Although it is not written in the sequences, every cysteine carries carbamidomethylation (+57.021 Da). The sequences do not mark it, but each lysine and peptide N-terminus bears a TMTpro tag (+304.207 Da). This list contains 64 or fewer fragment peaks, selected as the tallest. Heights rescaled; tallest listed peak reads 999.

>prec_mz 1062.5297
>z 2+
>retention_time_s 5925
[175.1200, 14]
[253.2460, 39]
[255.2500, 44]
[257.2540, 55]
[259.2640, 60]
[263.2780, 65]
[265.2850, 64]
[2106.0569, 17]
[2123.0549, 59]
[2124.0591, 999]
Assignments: 175.1200 y1 +R | 2124.0591 parent
Sequence: CSSEPVGAGVAALTSEER [toss-up]
Observed mass: 2123.045 Da

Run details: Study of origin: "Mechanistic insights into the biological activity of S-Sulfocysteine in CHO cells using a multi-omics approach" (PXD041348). The material is from Cricetulus griseus. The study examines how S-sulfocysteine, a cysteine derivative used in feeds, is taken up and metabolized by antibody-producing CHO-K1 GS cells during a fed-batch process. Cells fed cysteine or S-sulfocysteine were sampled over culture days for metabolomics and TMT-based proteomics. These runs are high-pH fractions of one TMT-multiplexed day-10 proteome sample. Conditions of this sample: run type: fraction series; strain: CHO-K1 GS; material: cells; extract: tryptic peptides, high pH reversed-phase fraction; fraction: fraction 1. Peptides were produced with trypsin as the protease. What were the spectra measured on? timsTOF Pro.